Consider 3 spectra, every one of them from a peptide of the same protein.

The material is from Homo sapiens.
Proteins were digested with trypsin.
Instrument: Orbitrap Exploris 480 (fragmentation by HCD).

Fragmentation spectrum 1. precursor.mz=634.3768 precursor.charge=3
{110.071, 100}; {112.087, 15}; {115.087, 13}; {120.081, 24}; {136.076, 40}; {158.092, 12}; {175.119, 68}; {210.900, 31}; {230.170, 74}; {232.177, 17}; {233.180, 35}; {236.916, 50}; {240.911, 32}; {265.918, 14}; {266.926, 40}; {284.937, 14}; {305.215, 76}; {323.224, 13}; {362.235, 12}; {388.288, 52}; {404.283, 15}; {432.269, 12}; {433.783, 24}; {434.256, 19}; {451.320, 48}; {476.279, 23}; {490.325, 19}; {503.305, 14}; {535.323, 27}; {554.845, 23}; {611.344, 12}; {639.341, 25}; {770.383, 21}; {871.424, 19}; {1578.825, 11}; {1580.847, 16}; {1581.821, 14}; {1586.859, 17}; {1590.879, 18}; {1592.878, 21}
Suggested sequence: [TMTpro]-GNYMTFK[TMTpro]K[TMTpro]
Posterior probability: 99%
Marked peaks: 451.320 is y1, 362.235 is b1, 476.279 is b2, 639.341 is b3, 770.383 is b4, 871.424 is b5, 611.344 is a3, 120.081 is imm(F), 136.076 is imm(Y), 305.215 is intact tag

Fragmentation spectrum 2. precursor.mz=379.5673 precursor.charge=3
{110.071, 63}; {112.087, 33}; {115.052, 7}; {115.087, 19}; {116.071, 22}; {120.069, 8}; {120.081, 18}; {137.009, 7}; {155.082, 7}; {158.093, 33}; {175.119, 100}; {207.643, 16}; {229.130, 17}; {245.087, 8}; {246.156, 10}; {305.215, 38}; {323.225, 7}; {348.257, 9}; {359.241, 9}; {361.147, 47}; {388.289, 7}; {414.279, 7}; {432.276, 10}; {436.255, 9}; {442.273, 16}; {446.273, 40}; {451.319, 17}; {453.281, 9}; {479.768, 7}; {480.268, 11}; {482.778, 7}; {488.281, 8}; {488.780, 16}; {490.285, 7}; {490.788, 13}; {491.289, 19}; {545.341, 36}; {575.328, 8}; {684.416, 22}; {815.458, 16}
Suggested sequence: [TMTpro]-MRVSLAR
Posterior probability: 99%
Marked peaks: 175.119 is y1, 246.156 is y2, 359.241 is y3, 446.273 is y4, 545.341 is y5, 436.255 is b1, 158.093 is y1-17, 229.130 is y2-17, 684.416 is y6-17, 575.328 is b2-17, 112.087 is imm(R-17), 305.215 is intact tag

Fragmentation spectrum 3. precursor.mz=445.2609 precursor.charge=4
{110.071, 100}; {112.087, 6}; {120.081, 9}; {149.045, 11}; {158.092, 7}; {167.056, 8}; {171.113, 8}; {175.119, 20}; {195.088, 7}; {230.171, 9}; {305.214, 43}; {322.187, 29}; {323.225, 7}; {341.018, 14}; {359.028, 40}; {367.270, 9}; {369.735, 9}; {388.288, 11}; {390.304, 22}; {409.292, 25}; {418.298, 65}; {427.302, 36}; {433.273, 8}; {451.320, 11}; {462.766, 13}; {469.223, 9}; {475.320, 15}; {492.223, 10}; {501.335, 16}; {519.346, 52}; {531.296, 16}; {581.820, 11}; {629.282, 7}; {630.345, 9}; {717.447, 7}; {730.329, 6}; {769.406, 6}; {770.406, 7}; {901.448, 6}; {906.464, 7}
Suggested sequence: [TMTpro]-LTPTHGEMRK[TMTpro]
Posterior probability: 99%
Marked peaks: 451.320 is y1, 369.735 is y3^2, 462.766 is y5^2, 531.296 is y6^2, 581.820 is y7^2, 630.345 is y8^2, 418.298 is b1, 519.346 is b2, 717.447 is b4, 501.335 is b2-18, 390.304 is a1, 195.088 is int(HG), 110.071 is imm(H), 112.087 is imm(R-17), 305.214 is intact tag

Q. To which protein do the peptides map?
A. ATP-binding cassette sub-family F member 1 (ABCF1, Q8NE71).

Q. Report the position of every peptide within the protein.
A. MRVSLAR (458-464), GNYMTFKK (531-538), LTPTHGEMRK (675-684).

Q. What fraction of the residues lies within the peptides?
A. 25 of 845 residues covered (3%).